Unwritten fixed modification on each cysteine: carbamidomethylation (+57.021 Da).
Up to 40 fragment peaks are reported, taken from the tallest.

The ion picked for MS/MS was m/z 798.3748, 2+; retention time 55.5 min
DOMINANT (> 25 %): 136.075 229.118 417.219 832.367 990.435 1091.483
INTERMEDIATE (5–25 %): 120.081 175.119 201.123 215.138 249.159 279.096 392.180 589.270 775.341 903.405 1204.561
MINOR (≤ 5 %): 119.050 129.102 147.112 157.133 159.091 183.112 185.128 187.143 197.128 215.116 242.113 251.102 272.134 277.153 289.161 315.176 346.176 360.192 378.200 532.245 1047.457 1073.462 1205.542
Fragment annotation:
- 175.119: y1 +R
- 289.161: y3 +GG
- 417.219: y5 +GA
- 532.245: y6 +D
- 589.270: y7 +G
- 775.341: y8 +W
- 832.367: y9 +G
- 903.405: y10 +A
- 990.435: y11 +S
- 1091.483: y12 +T
- 1204.561: y13 +I
- 229.118: b2 +ID
- 392.180: b3 +Y
- 215.116: y2-NH3
- 272.134: y3-NH3
- 201.123: a2
- 187.143: internal-IT-CO
- 197.128: internal-IT-H2O
- 215.138: internal-IT
- 249.159: internal-YI-CO
- 251.102: internal-DY-CO
- 277.153: internal-YI
- 279.096: internal-DY
- 360.192: internal-YIT-H2O
- 378.200: internal-YIT
- 136.075: Y immonium
- 159.091: W immonium
Candidates: {"IDYITSAGWGDGAGGR": "99%"}
Modifications: none | Formula: C69H102N20O24 | Calculated monoisotopic mass: 1594.7376 Da | Error: -1.6 ppm | Bond coverage: 12 of 15 | From protein: Glutaconate CoA-transferase subunit B (HMPREF9195_01432, A0AA87TER8) | Location: 162-177 | Measured neutral mass: 1594.735 Da | Residues the ladder does not order: I1-D2, G12-A13

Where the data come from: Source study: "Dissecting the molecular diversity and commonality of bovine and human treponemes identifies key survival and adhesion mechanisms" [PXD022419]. Digested with trypsin. Mass spectrometer: Q Exactive.